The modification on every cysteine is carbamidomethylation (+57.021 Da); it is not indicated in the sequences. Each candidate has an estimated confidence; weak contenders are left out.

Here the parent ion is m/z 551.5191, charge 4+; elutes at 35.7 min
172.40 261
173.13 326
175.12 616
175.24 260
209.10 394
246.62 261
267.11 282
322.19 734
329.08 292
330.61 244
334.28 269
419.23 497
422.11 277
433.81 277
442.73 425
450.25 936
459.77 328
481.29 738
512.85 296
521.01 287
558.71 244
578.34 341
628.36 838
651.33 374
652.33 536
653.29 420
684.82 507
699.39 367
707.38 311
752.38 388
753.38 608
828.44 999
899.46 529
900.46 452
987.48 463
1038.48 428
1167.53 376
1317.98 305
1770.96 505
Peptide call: RPLNFAEAHESDEEKQFR, probability 0.99
Modified residues: none | Chemical formula: C95H143N29O32 | Monoisotopic mass: 2202.0454 Da | Precursor error: +0.9 ppm | Explained intensity: 46% | Bonds covered: 12 of 17 | Protein match: Calpain, small subunit 1 b (capns1b, A0A8P4FZM4) | Location: 33-50 | Measured neutral mass: 2202.047 Da | Residues whose order the peaks leave open: R1-N4, S11-E13
Peak assignments: 175.12 y1, 209.10 int. AH, 267.11 int. HE, 322.19 y2, 450.25 y3, 481.29 b4, 578.34 y4, 628.36 b5, 699.39 b6, 707.38 y5, 828.44 b7, 899.46 b8, 1038.48 y8, 1167.53 y9

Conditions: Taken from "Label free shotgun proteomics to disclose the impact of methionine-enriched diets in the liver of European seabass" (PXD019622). The sample analysed here came from Dicentrarchus labrax. Recorded for this sample: material: liver; time: 85 days of feeding. Enzyme used for proteolysis: trypsin. Measurements were performed with Q Exactive as the instrument.